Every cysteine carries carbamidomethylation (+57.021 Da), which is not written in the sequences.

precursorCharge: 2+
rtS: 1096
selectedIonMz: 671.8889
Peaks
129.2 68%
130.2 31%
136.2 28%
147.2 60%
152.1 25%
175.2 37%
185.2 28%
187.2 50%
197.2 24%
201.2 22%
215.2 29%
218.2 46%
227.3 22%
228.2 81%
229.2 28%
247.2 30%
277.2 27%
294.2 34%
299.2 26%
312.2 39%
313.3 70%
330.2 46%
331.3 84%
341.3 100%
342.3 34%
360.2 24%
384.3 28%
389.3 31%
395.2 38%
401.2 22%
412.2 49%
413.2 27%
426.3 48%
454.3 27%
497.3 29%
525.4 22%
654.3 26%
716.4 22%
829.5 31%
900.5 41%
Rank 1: LTDLAINNVNKK
Assignment confidence: 50%
Other candidates: LTDLALNNVNKK [50%]
Leucine and isoleucine cannot be told apart here.
Fragment annotation, taking the likeliest candidate: 147.2 [y1+]; 389.3 [y3+]; 716.4 [y6+]; 829.5 [y7+]; 900.5 [y8+]; 215.2 [b2+]; 330.2 [b3+]; 129.2 [y1-H2O+]; 197.2 [b2-H2O+]; 312.2 [b3-H2O+]; 497.3 [b5-NH3+]; 187.2 [a2+]

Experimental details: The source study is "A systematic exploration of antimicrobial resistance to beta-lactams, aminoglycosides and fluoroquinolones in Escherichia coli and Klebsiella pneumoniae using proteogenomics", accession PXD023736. The sample was taken from Escherichia coli. The sample: material: cell pellet; medium: Mueller-Hinton II broth; time: overnight culture. Enzyme: trypsin. Instrument: Orbitrap Fusion Lumos; fragmentation: HCD. Fragments were measured at unit resolution, so match them within 0.5 m/z.